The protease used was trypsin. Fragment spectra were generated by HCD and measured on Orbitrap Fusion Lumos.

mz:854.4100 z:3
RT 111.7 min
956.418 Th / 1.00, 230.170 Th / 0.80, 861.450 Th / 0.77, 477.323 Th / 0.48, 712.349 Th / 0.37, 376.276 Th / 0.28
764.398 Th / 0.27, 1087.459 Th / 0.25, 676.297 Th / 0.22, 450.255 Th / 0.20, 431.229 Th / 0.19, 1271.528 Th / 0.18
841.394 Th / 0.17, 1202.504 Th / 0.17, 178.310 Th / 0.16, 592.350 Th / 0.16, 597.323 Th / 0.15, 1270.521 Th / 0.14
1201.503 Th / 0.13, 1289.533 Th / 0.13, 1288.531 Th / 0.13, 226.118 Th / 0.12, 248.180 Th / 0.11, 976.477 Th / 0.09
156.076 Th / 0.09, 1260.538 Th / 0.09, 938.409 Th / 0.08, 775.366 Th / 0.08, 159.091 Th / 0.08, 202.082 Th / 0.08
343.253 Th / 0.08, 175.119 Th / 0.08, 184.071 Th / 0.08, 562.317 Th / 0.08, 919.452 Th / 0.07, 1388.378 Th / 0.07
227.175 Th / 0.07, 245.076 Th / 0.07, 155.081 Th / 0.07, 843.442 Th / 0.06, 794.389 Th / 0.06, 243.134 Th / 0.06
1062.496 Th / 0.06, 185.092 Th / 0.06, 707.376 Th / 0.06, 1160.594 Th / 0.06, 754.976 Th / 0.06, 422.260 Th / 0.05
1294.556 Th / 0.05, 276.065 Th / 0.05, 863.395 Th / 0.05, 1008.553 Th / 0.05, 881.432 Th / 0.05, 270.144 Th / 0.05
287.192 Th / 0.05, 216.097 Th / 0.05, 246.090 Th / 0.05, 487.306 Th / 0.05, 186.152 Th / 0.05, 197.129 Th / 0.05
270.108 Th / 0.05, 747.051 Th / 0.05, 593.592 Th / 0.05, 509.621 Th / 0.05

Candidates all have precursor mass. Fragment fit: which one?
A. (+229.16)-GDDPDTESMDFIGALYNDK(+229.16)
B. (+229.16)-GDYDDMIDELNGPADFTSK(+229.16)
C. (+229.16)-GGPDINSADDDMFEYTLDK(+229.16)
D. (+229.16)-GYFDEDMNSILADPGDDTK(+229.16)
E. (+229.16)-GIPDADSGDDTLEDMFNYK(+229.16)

(+229.16)-GYFDEDMNSILADPGDDTK(+229.16), listed as D. Matching b and y ions: 2 for A, 2 for B, 2 for C, 18 for D and 2 for E.

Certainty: 99%
Peak identities: [(956.418, "b6"), (230.170, "whole tag"), (861.450, "y6"), (477.323, "y2"), (712.349, "b4"), (376.276, "y1"), (764.398, "y5"), (1087.459, "b7"), (450.255, "b2"), (431.229, "y6++"), (1271.528, "b9-H2O isotope"), (841.394, "b5"), (1202.504, "b8 isotope"), (592.350, "y3"), (597.323, "b3"), (1270.521, "b9-H2O"), (1201.503, "b8"), (1289.533, "b9 isotope"), (1288.531, "b9"), (976.477, "y7"), (1260.538, "a9"), (938.409, "b6-H2O"), (202.082, "int. NS"), (184.071, "int. NS-H2O"), (227.175, "int. IL"), (245.076, "int. DE"), (155.081, "int. PG"), (843.442, "y6-H2O"), (707.376, "y4"), (1160.594, "y9"), (422.260, "a2"), (287.192, "b1"), (246.090, "int. MN"), (270.108, "int. DPG")]